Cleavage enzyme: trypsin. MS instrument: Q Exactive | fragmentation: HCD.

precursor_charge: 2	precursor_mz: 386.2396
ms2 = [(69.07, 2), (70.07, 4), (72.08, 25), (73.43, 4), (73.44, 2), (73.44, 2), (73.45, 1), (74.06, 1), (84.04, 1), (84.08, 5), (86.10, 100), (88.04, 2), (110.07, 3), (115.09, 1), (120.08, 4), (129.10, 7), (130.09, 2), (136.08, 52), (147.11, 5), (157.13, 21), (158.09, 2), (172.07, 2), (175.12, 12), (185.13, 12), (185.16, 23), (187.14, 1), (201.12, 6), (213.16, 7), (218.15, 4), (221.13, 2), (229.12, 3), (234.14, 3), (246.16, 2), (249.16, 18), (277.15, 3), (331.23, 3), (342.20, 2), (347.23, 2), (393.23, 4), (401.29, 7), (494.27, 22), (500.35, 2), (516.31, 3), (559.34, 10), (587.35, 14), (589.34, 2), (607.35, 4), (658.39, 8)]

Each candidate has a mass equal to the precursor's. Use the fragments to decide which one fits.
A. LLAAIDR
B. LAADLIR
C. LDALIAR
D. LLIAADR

Answer: B
Matching the b and y ions to the spectrum gives 2 for A, 6 for B, 4 for C and 2 for D.

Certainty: 95%
Labelled peaks: 86.10 (Imm-L/I), 88.04 (Imm-D), 157.13 (a2), 158.09 (y1-NH3), 175.12 (y1), 185.13 (b2), 201.12 (internal DL-CO), 229.12 (internal DL), 342.20 (internal DLI), 401.29 (y3), 516.31 (y4), 587.35 (y5), 658.39 (y6)